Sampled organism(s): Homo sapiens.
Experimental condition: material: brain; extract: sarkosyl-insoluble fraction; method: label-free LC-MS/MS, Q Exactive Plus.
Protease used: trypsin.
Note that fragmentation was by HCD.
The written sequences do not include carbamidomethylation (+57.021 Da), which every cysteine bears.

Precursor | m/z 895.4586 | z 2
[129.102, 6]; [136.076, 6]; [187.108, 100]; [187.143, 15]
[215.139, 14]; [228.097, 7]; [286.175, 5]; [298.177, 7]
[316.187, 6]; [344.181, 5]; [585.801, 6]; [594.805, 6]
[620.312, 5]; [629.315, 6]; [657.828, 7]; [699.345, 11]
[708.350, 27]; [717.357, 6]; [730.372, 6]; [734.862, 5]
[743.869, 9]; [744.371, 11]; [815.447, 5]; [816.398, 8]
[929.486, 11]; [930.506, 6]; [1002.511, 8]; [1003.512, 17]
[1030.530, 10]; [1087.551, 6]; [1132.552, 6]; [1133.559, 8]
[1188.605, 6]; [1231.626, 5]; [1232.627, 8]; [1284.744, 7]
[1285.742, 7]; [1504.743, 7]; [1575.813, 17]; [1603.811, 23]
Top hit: CGTLRLDLTGTSGTAVPA
ID confidence: 99%
Chemical formula: C74H128N22O27S
Monoisotopic mass: 1788.9040 Da
Mass error: -0.8 ppm
Matched intensity: 70%
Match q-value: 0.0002
Protein match: Heat shock 70 kDa protein 12A (HSPA12A, O43301)
Protein's organism: Homo sapiens
Precursor neutral mass: 1788.903 Da
Termini: one end was not made by the enzyme
Residues whose order the peaks leave open: G2-D7, S12-T14, P17-A18
Annotated peaks:
[129.102, 6] none; [136.076, 6] none; [187.108, 100] y2; [187.143, 15] internal-TL-CO
[215.139, 14] internal-TL; [228.097, 7] none; [286.175, 5] y3; [298.177, 7] none
[316.187, 6] none; [344.181, 5] none; [585.801, 6] b11-H2O++; [594.805, 6] b11++
[620.312, 5] none; [629.315, 6] b12-H2O++; [657.828, 7] b13-H2O++; [699.345, 11] none
[708.350, 27] b14-H2O++; [717.357, 6] b14++; [730.372, 6] none; [734.862, 5] none
[743.869, 9] b15-H2O++; [744.371, 11] b15-H2O++ 13C; [815.447, 5] y17++; [816.398, 8] b7
[929.486, 11] b8; [930.506, 6] none; [1002.511, 8] none; [1003.512, 17] none
[1030.530, 10] b9; [1087.551, 6] b10; [1132.552, 6] none; [1133.559, 8] none
[1188.605, 6] b11; [1231.626, 5] none; [1232.627, 8] none; [1284.744, 7] none
[1285.742, 7] none; [1504.743, 7] b15; [1575.813, 17] a16; [1603.811, 23] b16